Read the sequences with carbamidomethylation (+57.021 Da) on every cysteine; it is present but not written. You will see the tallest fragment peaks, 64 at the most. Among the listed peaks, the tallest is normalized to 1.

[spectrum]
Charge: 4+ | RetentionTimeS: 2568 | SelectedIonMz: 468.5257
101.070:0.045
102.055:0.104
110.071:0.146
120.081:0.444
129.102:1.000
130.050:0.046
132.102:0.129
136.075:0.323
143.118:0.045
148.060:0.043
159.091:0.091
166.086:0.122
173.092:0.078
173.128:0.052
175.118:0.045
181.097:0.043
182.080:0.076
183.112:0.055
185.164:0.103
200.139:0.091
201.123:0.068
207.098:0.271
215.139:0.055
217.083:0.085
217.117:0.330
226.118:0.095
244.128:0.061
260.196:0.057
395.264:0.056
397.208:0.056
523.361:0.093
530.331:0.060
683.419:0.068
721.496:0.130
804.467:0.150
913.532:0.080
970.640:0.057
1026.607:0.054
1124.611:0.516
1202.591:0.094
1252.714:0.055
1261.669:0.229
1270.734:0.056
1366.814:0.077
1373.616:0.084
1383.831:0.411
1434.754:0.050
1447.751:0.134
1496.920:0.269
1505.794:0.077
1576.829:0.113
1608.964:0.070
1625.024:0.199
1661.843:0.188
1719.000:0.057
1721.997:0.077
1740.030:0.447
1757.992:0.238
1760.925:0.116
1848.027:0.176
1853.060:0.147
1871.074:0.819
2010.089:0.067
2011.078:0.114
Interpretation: MDKLGENLKAKLAQAKL [confident, 99%]
Monoisotopic mass: 1870.0710 Da; Error: +1.4 ppm; Matched intensity: 29%; Protein match: Isocitrate dehydrogenase [NADP] cytoplasmic (Idh1, O88844); Species: Mus musculus; Stretches of unproven order: G5-L8, K9-L12, A13-A15
Marked peaks: imm Q at 101.070 | imm E at 102.055 | y1 at 132.102 | y2 at 260.196 | y5 at 530.331 | y13-H2O 2+ at 683.419 | y9 at 970.640 | y13-NH3 at 1366.814 | y13 at 1383.831 | y14 at 1496.920 | y15 at 1625.024 | b16-H2O at 1721.997 | y16 at 1740.030 | p at 1871.074

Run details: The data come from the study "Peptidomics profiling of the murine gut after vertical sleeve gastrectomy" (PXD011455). organism=Mus musculus. The study asks whether raised plasma GLP-1 and PYY after bariatric surgery come from changes in gut hormone production. Peptides were profiled in stomach, intestinal regions and pancreas of mice after vertical sleeve gastrectomy or sham surgery. Conditions of this sample: extract: 80% acetonitrile supernatant, HLB solid phase extraction, reduced and alkylated peptides. Proteolytic digestion was not part of the sample preparation. Data were collected on Q Exactive.